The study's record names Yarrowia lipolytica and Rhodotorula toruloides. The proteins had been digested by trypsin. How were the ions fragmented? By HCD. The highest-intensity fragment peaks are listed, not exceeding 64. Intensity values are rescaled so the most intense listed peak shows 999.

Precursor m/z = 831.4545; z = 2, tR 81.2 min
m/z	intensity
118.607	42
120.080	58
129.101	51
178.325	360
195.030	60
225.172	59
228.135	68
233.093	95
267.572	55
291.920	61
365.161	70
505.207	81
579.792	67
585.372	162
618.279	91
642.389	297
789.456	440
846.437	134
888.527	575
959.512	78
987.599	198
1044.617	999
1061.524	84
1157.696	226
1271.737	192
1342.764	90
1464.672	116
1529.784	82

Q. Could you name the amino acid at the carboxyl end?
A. R, arginine.

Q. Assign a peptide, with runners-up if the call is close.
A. MTSANLGVVFGPTVLR
Confidence in the match: very strong, 99%
Other possibilities: n/a

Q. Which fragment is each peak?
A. immonium F 120.080, b2+ 233.093, b5+ 505.207, y5+ 585.372, b6+ 618.279, y6+ 642.389, y7+ 789.456, y8+ 888.527, y9+ 987.599, y10+ 1044.617, y11+ 1157.696, y12+ 1271.737, y13+ 1342.764